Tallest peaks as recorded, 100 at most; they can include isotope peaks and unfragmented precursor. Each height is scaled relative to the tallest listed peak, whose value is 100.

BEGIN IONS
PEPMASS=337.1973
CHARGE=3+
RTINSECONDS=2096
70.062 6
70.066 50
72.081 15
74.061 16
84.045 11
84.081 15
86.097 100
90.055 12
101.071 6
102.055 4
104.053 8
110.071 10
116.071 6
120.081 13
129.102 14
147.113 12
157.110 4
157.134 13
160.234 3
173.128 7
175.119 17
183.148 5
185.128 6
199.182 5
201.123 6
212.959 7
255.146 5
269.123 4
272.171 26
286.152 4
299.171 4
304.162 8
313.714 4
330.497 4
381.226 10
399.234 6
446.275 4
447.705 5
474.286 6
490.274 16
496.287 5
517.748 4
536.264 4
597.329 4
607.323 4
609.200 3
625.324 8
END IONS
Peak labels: P immonium 70.066 | E-18 immonium 84.045 | L/I immonium 86.097 | a1 102.055 | y1 175.119 | y2-17 255.146 | b2-17 269.123 | y2 272.171 | b2 286.152 | b5-18^2+ 304.162 | b3-18 381.226 | b3 399.234 | b4 496.287 | b5-18 607.323 | b5 625.324
Interpretation: ERLPELPR (high)
Modifications: none
Molecular formula: C44H76N14O13
Theoretical neutral mass: 1008.5716 Da
Bond coverage: 6 of 7
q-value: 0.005
Order taken from the database: E1-R2

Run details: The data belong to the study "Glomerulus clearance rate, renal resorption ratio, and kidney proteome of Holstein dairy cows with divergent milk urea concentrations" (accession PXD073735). Organism of origin: Bos taurus. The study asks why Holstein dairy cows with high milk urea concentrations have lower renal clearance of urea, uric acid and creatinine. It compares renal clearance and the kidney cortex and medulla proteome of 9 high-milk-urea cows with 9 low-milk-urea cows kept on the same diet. Recorded for this sample: strain: German Holstein; material: kidney cortex and medulla; medium: total mixed ration, 15% crude protein. Proteolysis: trypsin. The instrument was Q Exactive HF.